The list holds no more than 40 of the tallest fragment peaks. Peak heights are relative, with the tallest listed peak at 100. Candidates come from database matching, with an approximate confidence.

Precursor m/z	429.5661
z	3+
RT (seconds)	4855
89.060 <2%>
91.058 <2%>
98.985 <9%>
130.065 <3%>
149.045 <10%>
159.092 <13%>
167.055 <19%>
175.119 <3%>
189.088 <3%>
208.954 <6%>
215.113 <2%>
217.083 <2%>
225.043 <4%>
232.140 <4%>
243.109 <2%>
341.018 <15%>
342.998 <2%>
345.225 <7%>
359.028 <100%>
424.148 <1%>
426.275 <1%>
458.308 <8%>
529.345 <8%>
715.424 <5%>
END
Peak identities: 175.12: y1 +R; 232.14: y2 +G; 345.23: y3 +L; 458.31: y4 +L; 529.35: y5 +A; 715.42: y6 +W; 217.08: b2 +SE; 215.11: y2-NH3; 189.09: a2; 243.11: int. GQG; 159.09: Imm-W
Likeliest peptide: SEGQGIWALLGR
Assignment confidence: 99%
Mods: none; Elemental formula: C57H91N17O17; Bond coverage: 7 of 11; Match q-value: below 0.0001; Source protein: PHD finger protein 14 (Phf14, Q9D4H9); Measured neutral mass: 1285.676 Da; Order taken from the database: S1-E2, G3-I6

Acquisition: Sample origin: Mus musculus. Recorded for this sample: material: nuclear extract; extract: GFP-trap immunoprecipitate. The peptides come from proteins digested with trypsin. The measurements used Q Exactive HF-X as the mass spectrometer and HCD for fragmentation.